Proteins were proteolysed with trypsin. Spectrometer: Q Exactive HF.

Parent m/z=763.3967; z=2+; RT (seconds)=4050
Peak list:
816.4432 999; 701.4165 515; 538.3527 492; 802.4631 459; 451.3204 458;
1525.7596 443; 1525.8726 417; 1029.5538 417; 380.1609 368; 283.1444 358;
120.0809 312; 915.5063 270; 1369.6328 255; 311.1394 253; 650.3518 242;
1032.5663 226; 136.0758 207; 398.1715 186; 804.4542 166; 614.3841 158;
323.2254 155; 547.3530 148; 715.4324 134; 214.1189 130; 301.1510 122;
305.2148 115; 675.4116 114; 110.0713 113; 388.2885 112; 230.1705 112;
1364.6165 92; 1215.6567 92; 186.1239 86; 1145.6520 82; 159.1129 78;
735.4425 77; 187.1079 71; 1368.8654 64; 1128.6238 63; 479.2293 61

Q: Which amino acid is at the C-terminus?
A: That is lysine (K).

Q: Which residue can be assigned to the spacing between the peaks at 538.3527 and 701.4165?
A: The gap is 163.0638, which matches tyrosine (Y), residue mass 163.0633.

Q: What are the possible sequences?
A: FYSVNVDYSK[+304.2071]
Chance of being right: 99%
Alternative assignments: none

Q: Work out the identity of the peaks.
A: 451.3204 [y1+] | 538.3527 [y2+] | 701.4165 [y3+] | 816.4432 [y4+] | 915.5063 [y5+] | 1029.5538 [y6+] | 1128.6238 [y7+] | 1215.6567 [y8+] | 311.1394 [b2+] | 398.1715 [b3+] | 380.1609 [b3-H2O+] | 479.2293 [b4-H2O+] | 283.1444 [a2+] | 159.1129 [internal-SV-CO] | 186.1239 [internal-VN-CO] | 187.1079 [internal-SV] | 214.1189 [internal-VN] | 301.1510 [internal-SVN] | 120.0809 [Imm-F] | 136.0758 [Imm-Y] | 305.2148 [intact tag]